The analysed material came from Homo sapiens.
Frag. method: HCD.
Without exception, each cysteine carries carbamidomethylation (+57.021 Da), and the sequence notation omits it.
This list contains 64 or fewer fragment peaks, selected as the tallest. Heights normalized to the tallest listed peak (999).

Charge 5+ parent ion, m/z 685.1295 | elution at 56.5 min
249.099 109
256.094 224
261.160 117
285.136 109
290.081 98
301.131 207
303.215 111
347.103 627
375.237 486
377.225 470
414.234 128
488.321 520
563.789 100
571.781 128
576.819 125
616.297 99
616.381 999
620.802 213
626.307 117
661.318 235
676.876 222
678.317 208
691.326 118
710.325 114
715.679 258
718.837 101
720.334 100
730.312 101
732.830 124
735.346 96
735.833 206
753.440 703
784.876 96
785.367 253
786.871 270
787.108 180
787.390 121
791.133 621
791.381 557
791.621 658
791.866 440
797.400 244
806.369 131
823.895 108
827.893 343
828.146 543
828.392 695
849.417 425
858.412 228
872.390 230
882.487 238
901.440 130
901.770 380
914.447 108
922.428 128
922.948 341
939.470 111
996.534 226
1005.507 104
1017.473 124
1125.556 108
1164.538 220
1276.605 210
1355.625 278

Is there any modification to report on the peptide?
Yes, as follows: deamidation on N18.

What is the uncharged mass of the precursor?
(m/z − 1.00728) × 5 = 3420.611 Da.

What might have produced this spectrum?
LFGCELKADKDYHFKVDN(+0.98)DENEHQLSLR - almost certain, 98%

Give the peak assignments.
261.160 -> b2 | 285.136 -> internal HF | 290.081 -> internal CE | 301.131 -> internal YH | 347.103 -> internal GCE | 375.237 -> y3 | 377.225 -> y6(2+) | 488.321 -> y4 | 616.381 -> y5 | 620.802 -> y10(2+) | 661.318 -> y16(3+) | 678.317 -> y11(2+) | 715.679 -> y17(3+) | 720.334 -> b6 | 735.833 -> y12(2+) | 753.440 -> y6 | 785.367 -> y13(2+) | 849.417 -> y14(2+) | 882.487 -> y7 | 901.440 -> y22(3+) | 901.770 -> y22(3+) iso1 | 914.447 -> y15-17(2+) | 922.948 -> y15(2+) | 996.534 -> y8 | 1017.473 -> b9-17 | 1125.556 -> y9 | 1355.625 -> y11

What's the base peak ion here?
The peak at m/z 616.381 is y5: the last 5 residues (QLSLR), charge 1+.